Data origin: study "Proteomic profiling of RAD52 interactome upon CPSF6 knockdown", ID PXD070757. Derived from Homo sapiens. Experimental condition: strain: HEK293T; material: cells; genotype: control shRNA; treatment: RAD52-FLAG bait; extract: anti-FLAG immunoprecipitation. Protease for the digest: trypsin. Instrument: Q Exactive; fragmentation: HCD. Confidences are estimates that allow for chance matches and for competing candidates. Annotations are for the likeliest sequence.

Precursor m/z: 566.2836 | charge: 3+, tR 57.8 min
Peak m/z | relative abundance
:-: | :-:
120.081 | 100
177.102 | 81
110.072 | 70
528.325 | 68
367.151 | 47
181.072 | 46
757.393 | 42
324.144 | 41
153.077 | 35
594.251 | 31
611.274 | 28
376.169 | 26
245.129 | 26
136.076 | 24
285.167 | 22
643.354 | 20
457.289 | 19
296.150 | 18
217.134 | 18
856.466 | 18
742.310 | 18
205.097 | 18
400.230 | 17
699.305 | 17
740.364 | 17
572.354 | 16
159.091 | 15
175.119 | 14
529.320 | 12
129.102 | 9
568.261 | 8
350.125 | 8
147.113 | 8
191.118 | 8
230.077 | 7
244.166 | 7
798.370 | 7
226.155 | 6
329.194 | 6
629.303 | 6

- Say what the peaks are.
  147.113: y1; 244.166: y2; 457.289: y4; 528.325: y5; 643.354: y6; 757.393: y7; 856.466: y8; 181.072: b1; 367.151: b2; 611.274: b4; 742.310: b5; 129.102: y1-H2O; 226.155: y2-H2O; 740.364: y7-NH3; 153.077: a1; 217.134: int. PF-CO; 230.077: int. ND; 245.129: int. PF; 285.167: int. AGR; 376.169: int. PFM; 110.072: Imm-H; 120.081: Imm-F; 159.091: Imm-W

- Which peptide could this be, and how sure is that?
  [Carbamyl]-HWPFMVVNDAGRPK
P(correct): 85%
Alternatives: none